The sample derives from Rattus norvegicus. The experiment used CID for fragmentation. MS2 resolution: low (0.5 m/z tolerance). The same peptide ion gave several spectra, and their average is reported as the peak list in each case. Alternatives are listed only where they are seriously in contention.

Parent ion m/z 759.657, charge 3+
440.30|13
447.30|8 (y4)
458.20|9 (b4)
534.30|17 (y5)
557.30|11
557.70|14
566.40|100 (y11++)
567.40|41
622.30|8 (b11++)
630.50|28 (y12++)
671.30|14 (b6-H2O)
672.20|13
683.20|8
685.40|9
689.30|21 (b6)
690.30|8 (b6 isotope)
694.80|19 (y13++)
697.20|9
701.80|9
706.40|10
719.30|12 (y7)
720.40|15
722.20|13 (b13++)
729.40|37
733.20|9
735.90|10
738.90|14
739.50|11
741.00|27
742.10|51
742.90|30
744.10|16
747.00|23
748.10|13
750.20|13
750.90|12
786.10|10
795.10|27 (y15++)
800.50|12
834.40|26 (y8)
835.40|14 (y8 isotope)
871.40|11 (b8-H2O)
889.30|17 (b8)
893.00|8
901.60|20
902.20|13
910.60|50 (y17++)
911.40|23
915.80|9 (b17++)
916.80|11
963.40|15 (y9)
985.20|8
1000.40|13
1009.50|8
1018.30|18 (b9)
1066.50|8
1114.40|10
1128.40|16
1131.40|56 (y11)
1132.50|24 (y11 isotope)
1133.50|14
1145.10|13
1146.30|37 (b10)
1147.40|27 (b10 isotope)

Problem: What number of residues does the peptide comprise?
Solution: Number of residues: 21.

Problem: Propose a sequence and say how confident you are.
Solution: EQSIC(cam)AAEEQPAEDGQSDANK
Probability correct: 0.99
Close rivals: nothing close

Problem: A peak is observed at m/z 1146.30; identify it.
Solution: m/z 1146.30 is due to b10, that is, the first 10 residues (EQSICAAEEQ), charge 1+.

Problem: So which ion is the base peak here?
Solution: The signal at m/z 566.40 corresponds to y11++, namely the last 11 residues (PAEDGQSDANK), charge 2+.

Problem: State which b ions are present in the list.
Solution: b4, b6, b8, b9, b10, b11, b13 and b17.

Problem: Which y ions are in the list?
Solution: y4, y5, y7, y8, y9, y11, y12, y13, y15 and y17.